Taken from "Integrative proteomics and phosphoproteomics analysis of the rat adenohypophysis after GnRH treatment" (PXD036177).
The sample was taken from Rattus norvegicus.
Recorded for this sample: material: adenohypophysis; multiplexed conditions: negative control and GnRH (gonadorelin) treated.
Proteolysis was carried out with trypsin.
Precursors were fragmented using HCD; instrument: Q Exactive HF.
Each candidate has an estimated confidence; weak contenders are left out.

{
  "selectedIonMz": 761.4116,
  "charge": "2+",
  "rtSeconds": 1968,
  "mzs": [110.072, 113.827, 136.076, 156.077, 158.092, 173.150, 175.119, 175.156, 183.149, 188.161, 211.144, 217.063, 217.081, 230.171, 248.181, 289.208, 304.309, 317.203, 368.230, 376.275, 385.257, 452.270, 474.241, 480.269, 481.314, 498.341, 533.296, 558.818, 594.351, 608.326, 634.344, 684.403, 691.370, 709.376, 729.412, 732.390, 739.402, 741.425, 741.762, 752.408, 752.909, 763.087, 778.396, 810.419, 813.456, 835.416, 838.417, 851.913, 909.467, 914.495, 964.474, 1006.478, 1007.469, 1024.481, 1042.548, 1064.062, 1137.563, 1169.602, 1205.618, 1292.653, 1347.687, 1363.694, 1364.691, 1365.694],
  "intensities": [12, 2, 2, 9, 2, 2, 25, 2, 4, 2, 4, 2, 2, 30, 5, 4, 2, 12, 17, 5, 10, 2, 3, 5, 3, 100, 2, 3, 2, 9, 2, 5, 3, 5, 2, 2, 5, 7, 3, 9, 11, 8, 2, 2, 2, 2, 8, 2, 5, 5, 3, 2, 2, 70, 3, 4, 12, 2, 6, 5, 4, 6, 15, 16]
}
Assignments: 175.12 y1 +R | 385.26 y3 +PI | 498.34 y4 +L | 684.40 y6 +AD | 914.50 y8 +TE | 1042.55 y9 +Q | 1205.62 y10 +Y | 317.20 b1 +[+229.1629]-S | 480.27 b2 +Y | 608.33 b3 +Q | 709.38 b4 +T | 838.42 b5 +E | 1024.48 b7 +AD | 1137.56 b8 +L | 158.09 y1-NH3 | 368.23 y3-NH3 | 481.31 y4-NH3 | 1006.48 b7-H2O | 289.21 a1 | 452.27 a2 | 810.42 a5 | 752.41 p-H2O^2+ | 183.15 int LP-CO | 211.14 int LP | 136.08 Imm-Y | 230.17 intact tag | 752.91 p-H2O^2+ iso1
Rank 1: [+229.1629]-SYQTEADLPIR
Confidence in the match: confident
PTMs: a TMT 6/10/11-plex tag on the N-terminus
Precursor mass error: +3.2 ppm
Share of listed intensity explained: 70%
Bonds covered: 8 of 10
Precursor neutral mass: 1520.809 Da
Residues whose order the peaks leave open: A6-D7, P9-I10